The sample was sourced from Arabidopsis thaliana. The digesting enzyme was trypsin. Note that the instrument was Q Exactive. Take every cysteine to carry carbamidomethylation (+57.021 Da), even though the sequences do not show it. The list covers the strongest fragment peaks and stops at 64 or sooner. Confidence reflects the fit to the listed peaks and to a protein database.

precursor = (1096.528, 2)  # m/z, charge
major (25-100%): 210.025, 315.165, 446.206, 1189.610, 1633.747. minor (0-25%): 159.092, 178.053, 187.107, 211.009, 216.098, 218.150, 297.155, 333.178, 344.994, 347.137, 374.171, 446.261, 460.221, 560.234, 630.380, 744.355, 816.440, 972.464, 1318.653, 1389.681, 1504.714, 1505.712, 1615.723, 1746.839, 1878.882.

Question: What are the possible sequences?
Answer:
1) VSQMIEDAEPFEGEALLDAK (99%)

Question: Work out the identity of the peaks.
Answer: 187.107 -> b2+, 216.098 -> internal SQ, 218.150 -> y2+, 297.155 -> b3-H2O+, 315.165 -> b3+, 333.178 -> y3+, 347.137 -> internal SQM, 374.171 -> internal MIE, 446.206 -> b4+, 446.261 -> y4+, 460.221 -> internal SQMI, 560.234 -> internal PFEGE, 630.380 -> y6+, 744.355 -> y14-NH3++, 816.440 -> y8+, 1189.610 -> y11+, 1318.653 -> y12+, 1389.681 -> y13+, 1504.714 -> y14+, 1505.712 -> y14+ isotope, 1633.747 -> y15+, 1746.839 -> y16+